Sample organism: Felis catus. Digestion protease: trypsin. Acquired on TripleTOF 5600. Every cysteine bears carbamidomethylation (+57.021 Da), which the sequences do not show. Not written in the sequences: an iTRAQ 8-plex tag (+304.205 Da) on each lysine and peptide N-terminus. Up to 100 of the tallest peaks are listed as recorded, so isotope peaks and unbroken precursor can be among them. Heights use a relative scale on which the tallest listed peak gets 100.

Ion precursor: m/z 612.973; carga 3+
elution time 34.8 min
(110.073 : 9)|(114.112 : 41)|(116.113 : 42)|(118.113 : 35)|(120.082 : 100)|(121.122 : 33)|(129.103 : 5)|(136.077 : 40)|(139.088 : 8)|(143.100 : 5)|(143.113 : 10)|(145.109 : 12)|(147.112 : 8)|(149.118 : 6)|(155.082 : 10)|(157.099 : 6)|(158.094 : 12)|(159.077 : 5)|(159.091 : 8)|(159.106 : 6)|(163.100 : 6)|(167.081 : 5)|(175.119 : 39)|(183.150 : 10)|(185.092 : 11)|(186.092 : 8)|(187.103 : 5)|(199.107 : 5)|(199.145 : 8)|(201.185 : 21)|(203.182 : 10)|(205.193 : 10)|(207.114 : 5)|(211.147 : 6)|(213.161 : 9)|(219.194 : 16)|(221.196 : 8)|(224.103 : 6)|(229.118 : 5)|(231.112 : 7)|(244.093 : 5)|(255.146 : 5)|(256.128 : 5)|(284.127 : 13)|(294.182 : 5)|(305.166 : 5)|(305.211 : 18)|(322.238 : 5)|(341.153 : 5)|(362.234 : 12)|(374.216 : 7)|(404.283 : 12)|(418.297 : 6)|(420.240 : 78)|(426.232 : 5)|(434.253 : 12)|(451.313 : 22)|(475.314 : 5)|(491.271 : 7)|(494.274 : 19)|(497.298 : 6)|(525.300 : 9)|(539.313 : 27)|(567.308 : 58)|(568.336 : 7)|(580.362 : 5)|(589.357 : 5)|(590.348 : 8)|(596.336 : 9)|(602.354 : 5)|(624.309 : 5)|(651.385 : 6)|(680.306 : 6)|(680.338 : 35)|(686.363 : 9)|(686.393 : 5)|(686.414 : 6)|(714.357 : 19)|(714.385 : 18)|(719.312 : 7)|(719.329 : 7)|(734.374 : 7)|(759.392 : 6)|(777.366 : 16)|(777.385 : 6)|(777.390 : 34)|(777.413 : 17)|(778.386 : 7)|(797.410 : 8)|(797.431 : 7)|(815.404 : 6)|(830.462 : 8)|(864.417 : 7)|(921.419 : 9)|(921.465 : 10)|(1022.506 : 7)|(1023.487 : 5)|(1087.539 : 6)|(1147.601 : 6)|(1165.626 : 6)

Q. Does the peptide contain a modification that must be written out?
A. No, nothing to report.

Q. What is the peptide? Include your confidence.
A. DFFTTGSPGETAFR 99%

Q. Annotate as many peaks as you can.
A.
114.112	tag reporter
116.113	tag reporter
118.113	tag reporter
121.122	tag reporter
158.094	y_1-NH3
175.119	y_1
284.127	internal PGE
305.211	whole tag
420.240	b_1
494.274	y_4
539.313	a_2
567.308	b_2
680.338	y_6
714.385	b_3
777.390	y_7
797.410	b_4-H2O
864.417	y_8

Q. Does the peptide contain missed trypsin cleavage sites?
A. No missed sites.

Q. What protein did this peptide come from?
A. Dynamin-like GTPase OPA1, mitochondrial (OPA1, A0ABI7ZIA7), residues 181 to 194.

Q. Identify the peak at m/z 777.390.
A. m/z 777.390 is labelled y_7, which refers to the last 7 residues (PGETAFR), charge 1+.

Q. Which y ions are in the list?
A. y1, y4, y6, y7 and y8.